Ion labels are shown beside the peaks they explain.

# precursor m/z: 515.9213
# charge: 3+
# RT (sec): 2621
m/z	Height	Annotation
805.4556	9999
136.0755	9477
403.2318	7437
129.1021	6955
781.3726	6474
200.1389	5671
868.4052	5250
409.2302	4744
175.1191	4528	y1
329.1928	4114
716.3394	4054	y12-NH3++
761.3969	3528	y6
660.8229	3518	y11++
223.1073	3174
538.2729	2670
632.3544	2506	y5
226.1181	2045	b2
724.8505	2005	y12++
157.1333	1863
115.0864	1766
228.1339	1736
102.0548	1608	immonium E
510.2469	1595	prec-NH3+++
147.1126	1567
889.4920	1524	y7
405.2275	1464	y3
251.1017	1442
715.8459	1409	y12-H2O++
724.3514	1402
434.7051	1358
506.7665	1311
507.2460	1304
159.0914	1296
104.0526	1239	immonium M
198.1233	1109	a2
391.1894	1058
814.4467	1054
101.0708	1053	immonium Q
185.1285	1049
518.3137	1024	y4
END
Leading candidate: PQGNMEKENLMVR (secure, 99%)
Elemental formula: C63H108N20O21S2
Mass error: -1.2 ppm
Backbone bonds with an ion: 8 of 12
Observed mass: 1544.742 Da
Cleavage: one end was not made by the enzyme

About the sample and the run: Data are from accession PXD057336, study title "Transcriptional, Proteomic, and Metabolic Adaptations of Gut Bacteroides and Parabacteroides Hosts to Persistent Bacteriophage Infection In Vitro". enzyme=trypsin. Spectra from Orbitrap Exploris 480, fragmentation method HCD.